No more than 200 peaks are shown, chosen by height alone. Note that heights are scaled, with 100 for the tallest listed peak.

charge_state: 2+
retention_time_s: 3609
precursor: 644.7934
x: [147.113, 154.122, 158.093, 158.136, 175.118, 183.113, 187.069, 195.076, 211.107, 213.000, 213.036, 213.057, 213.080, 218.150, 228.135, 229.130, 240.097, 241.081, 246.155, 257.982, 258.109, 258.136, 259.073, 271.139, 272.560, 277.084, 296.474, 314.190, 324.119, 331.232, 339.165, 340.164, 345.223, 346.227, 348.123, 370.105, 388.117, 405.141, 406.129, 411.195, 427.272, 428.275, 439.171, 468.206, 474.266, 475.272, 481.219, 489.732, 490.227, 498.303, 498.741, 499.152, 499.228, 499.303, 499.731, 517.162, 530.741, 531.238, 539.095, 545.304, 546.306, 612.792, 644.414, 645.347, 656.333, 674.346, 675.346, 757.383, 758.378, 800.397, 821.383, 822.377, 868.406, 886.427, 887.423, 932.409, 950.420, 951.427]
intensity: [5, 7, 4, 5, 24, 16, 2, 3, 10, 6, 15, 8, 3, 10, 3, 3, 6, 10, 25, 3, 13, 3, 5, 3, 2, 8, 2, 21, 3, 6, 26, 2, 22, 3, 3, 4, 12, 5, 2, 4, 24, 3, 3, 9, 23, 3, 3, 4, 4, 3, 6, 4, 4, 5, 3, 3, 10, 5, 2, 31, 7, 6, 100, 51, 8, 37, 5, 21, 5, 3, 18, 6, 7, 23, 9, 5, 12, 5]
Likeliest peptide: (pyro)-QVQEM(ox)EAEVAR
Confidence in the match: 0.99
Modified residues: cyclisation to pyroglutamate on the N-terminus and oxidation on M5 | Precursor error: -3.3 ppm | Explained intensity: 54% | Source protein: DNA repair protein RAD50 (CHLRE_03g192550v5, A0A2K3DYE8) | Organism: Chlamydomonas reinhardtii | Measured neutral mass: 1287.572 Da
Annotated peaks: 158.093 y1-NH3, 175.118 y1, 183.113 a2, 211.107 b2, 228.135 internal-VQ, 229.130 y2-NH3, 240.097 internal-QE-H2O, 246.155 y2, 258.109 internal-QE, 259.073 internal-EM(ox)-H2O, 277.084 internal-EM(ox), 339.165 b3, 345.223 y3, 346.227 y3 iso1, 348.123 internal-M(ox)EA, 388.117 internal-EM(ox)E-H2O, 405.141 internal-QEM(ox), 406.129 internal-EM(ox)E, 411.195 y7++, 468.206 b4, 474.266 y4, 475.272 y4 iso1, 530.741 y9-H2O++, 531.238 y9-H2O++ iso1, 545.304 y5, 546.306 y5 iso1, 612.792 precursor-CH4SO++, 656.333 y6-H2O, 674.346 y6, 675.346 y6 iso1, 757.383 y7-CH4SO, 821.383 y7, 886.427 y8-CH4SO, 887.423 y8-CH4SO iso1, 932.409 y8-H2O, 950.420 y8, 951.427 y8 iso1

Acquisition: Organism(s): Chlamydomonas reinhardtii. The sample: material: cells; extract: N-terminal peptides enriched by strong cation exchange; mix: wild type (light label) and metacaspase mutant (heavy label). The digest was prepared with trypsin. Instrument = Q Exactive HF; fragmentation = HCD.